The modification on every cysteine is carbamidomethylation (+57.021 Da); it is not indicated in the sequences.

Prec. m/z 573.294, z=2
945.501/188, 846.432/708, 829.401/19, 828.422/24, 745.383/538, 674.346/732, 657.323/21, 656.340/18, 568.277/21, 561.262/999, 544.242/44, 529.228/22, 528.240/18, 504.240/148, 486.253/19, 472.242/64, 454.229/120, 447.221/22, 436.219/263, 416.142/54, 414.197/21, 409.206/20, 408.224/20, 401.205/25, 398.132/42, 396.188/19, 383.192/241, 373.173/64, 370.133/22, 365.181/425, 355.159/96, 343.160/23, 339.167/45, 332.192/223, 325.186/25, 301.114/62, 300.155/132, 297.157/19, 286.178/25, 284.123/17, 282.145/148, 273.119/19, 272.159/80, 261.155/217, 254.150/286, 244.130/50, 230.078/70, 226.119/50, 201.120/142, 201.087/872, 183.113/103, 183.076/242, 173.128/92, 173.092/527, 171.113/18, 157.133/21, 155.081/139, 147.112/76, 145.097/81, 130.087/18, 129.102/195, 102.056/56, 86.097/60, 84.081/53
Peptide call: EAVTALGGDANK, 0.99
Modifications: none
Monoisotopic mass: 1144.5724 Da
Cleavages seen: 10 of 11
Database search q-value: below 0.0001
Order not shown by the fragments: E1-A2
Fragment assignments:
147.112  y1
261.155  y2
332.192  y3
447.221  y4
504.240  y5
561.262  y6
674.346  y7
745.383  y8
846.432  y9
945.501  y10
201.087  b2
300.155  b3
401.205  b4
472.242  b5
129.102  y1-H2O
130.087  y1-NH3
244.130  y2-NH3
544.242  y6-NH3
656.340  y7-H2O
657.323  y7-NH3
828.422  y9-H2O
829.401  y9-NH3
183.076  b2-H2O
282.145  b3-H2O
383.192  b4-H2O
454.229  b5-H2O
102.056  a1
173.092  a2
272.159  a3
171.113  internal AV
230.078  internal GGD
286.178  internal TAL
301.114  internal DAN
343.160  internal LGGD
84.081  immonium K-NH3
86.097  immonium L/I

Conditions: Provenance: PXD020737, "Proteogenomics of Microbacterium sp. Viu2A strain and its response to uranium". Origin (species): Microbacterium sp. Experimental condition: strain: Viu2A. The proteins were cleaved with trypsin. These spectra were measured on Q Exactive HF.